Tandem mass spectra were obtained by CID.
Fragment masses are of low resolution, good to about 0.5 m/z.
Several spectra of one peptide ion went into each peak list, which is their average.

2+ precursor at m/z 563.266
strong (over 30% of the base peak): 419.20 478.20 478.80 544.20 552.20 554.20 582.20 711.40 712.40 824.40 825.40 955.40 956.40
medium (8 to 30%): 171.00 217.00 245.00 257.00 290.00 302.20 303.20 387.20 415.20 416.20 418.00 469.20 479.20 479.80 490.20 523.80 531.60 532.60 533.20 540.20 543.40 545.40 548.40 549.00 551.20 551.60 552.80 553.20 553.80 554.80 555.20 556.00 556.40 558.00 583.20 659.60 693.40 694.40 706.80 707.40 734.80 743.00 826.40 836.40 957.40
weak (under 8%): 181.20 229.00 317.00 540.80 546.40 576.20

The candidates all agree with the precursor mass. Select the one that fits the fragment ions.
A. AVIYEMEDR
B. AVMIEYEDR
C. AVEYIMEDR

Answer: B
Matches (b and y ions) = 8 for A, 13 for B and 9 for C.

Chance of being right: 99%
Fragment matches: y5 = 711.40, y7++ = 478.20, y6 = 824.40, y4 = 582.20, y7 = 955.40, y7 M+1 = 956.40, y5 M+1 = 712.40, b5 = 544.20, precursor-H2O++ = 554.20, y6 M+1 = 825.40, y3 = 419.20, b4 = 415.20, b3 = 302.20, y4 M+1 = 583.20, y2 = 290.00, b6 = 707.40, a4 = 387.20, b7 = 836.40, b4 M+1 = 416.20, b2 = 171.00